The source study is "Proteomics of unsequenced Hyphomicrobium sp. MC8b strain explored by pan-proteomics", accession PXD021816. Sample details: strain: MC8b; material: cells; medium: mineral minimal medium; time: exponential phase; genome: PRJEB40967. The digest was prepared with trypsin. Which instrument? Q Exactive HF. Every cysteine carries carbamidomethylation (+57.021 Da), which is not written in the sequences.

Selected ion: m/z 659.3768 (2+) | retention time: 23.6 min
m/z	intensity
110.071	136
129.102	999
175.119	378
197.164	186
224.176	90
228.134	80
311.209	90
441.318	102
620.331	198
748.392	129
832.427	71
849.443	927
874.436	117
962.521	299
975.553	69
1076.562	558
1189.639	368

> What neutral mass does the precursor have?
The m/z less the proton mass (1.00728), all multiplied by 2, is 1316.739 Da.

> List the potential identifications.
KLNITQSTVSAR (0.99)

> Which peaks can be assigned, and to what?
175.119: y1; 224.176: b2-H2O; 228.134: internal LN; 620.331: y6; 748.392: y7; 832.427: y8-NH3; 849.443: y8; 962.521: y9; 1076.562: y10; 1189.639: y11

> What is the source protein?
DNA-binding transcriptional regulator, LysR family (SAMN04488557_1055, A0A1I7N1U2, Hyphomicrobium facile), residues 24 to 35 (other genes whose proteins hold it: 1).